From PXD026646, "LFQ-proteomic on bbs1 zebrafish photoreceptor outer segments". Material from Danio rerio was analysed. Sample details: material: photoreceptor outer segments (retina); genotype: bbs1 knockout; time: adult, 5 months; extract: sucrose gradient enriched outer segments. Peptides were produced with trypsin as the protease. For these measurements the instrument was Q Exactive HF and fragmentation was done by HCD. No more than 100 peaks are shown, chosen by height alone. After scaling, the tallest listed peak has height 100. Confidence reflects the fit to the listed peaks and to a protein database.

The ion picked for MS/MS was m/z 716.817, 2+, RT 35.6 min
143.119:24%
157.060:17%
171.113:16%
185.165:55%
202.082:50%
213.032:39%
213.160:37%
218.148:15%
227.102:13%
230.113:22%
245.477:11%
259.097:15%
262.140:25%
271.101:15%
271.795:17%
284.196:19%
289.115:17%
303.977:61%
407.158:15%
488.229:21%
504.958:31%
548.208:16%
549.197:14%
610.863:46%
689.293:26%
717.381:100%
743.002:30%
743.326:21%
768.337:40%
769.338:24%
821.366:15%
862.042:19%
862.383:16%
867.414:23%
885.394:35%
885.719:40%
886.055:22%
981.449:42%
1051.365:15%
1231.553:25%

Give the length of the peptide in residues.
12 residues long.

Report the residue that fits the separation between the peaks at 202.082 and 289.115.
The observed gap, 87.033, agrees with the residue mass of serine (S), 87.032.

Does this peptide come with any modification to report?
No reportable modification.

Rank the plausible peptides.
SNSYNVEEYEAK (99%)

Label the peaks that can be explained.
218.148 -> y2, 768.337 -> y6, 867.414 -> y7, 981.449 -> y8, 1231.553 -> y10, 202.082 -> b2, 289.115 -> b3, 271.101 -> b3-H2O, 548.208 -> b5-H2O, 549.197 -> b5-NH3, 769.338 -> y6 isotope

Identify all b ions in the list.
b2 and b3.